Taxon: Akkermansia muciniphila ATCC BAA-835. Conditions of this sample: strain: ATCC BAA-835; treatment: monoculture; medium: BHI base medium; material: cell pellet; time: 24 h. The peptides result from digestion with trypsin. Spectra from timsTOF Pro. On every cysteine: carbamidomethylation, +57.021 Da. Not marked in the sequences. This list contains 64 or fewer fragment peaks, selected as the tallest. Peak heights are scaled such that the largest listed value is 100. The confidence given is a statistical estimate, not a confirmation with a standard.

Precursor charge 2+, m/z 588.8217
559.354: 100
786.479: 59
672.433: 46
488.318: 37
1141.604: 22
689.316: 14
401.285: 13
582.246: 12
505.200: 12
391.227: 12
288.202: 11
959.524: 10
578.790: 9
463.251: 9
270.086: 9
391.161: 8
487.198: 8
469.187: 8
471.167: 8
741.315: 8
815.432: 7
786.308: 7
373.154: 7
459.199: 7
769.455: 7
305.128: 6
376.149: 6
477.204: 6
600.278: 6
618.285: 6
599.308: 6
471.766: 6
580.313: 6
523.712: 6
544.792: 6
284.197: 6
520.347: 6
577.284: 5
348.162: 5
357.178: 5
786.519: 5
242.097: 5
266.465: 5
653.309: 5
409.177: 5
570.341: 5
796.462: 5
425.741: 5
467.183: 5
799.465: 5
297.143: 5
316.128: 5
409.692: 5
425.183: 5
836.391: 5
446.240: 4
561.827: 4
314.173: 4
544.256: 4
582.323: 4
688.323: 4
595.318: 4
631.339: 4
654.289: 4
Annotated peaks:
288.202	y2+ +LR
401.285	y3+ +I
488.318	y4+ +S
559.354	y5+ +A
672.433	y6+ +L
786.479	y7+ +N
391.161	b3+ +EAW(+3.99)
505.200	b4+ +N
618.285	b5+ +L
689.316	b6+ +A
769.455	y7-NH3+
959.524	y8-NH3+
373.154	b3-H2O+
487.198	b4-H2O+
600.278	b5-H2O+
477.204	a4+
580.313	precursor-NH3++
Match: EAW(+3.99)NLASILR - 0.90
Mods: oxidation to kynurenine on W3
Calculated mass: 1175.6299 Da
Mass error: -0.9 ppm
Intensity explained: 55%
Bonds covered: 6 of 9
Source protein: Ribonuclease R (rnr, B2UQL2)
Position in protein: 417-426
Taxon: Akkermansia muciniphila
Order not shown by the fragments: E1-W3, L9-R10